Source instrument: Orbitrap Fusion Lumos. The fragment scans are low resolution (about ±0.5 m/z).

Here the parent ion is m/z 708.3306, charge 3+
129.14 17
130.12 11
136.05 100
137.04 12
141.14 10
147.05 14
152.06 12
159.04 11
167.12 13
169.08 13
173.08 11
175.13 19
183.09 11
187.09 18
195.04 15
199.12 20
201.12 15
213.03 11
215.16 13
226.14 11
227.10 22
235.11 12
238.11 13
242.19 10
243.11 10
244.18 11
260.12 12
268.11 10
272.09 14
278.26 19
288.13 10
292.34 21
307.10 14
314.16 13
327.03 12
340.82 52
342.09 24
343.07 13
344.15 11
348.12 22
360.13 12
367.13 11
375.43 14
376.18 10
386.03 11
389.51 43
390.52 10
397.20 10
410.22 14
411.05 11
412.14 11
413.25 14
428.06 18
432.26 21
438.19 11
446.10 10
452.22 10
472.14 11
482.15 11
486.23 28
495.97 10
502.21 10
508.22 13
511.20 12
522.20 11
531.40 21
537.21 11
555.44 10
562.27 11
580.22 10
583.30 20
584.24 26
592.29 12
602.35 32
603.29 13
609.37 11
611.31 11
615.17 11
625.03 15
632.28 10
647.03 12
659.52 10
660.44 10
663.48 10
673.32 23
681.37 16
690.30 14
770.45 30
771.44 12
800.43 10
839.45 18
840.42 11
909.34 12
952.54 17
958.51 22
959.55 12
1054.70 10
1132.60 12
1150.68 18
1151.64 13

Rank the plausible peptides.
MDRT(+79.97)PPPPTLS(+79.97)PAAVTVGR
Assignment confidence: 0.95

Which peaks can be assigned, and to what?
m/z 175.13: y1 +R
m/z 432.26: y4 +TVG
m/z 531.40: y5 +V
m/z 602.35: y6 +A
m/z 770.45: y8 +PA
m/z 625.03: y12^2
m/z 584.24: b4
m/z 537.21: b9^2
m/z 215.16: y2-17
m/z 314.16: y3-17
m/z 839.45: y9-98
m/z 952.54: y10-98
m/z 1150.68: y12-98
m/z 486.23: b4-98
m/z 583.30: b5-98
m/z 340.82: b6-98^2
m/z 389.51: b7-98^2 or b6^2
m/z 438.19: b7^2 or b8-98^2
m/z 673.32: y7 or y13^2
m/z 603.29: y6 isotope
m/z 771.44: y8 isotope
m/z 840.42: y9-98 isotope